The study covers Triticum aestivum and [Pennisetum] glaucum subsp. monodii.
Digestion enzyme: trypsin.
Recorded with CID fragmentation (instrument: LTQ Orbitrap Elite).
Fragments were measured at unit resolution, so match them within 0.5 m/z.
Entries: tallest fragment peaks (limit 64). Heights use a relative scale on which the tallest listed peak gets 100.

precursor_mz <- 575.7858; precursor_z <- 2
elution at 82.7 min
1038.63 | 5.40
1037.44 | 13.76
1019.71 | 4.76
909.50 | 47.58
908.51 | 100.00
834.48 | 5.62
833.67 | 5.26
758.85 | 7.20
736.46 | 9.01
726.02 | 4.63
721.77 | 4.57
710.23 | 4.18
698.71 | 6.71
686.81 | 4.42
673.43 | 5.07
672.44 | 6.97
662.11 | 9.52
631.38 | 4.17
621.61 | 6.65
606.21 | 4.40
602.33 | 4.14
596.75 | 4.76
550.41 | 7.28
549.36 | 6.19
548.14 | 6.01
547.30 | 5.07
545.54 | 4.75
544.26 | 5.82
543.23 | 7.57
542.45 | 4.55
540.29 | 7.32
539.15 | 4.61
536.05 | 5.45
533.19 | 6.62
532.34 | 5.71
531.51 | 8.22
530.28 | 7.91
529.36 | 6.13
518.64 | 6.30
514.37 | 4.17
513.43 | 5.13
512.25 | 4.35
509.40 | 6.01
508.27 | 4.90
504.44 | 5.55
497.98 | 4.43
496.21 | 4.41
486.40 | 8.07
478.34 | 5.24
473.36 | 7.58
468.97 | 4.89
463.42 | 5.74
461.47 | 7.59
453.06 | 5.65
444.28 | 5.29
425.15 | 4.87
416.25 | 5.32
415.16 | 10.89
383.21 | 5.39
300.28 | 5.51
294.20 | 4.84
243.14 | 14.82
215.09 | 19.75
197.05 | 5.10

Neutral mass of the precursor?
1149.557 Da, from (m/z − 1.00728) × 2.

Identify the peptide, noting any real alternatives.
LEGDDLDVFK [confident, 99%]

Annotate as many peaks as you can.
a(2) = 215.09, b(2) = 243.14, y(2) = 294.20, b(3) = 300.28, b(4) = 415.16, y(4) = 508.27, b(5)-H2O = 512.25, b(5) = 530.28, y(6) = 736.46, y(7)-NH3 = 834.48, y(8) = 908.51, y(8) M+1 = 909.50, y(9) = 1037.44, y(9) M+1 = 1038.63

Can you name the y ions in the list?
y2, y4, y6, y8 and y9.

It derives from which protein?
Translationally-controlled tumor protein homolog (TCTP, Q8LRM8, Triticum aestivum), residues 102 to 111 (not unique: other genes encoding it, 2).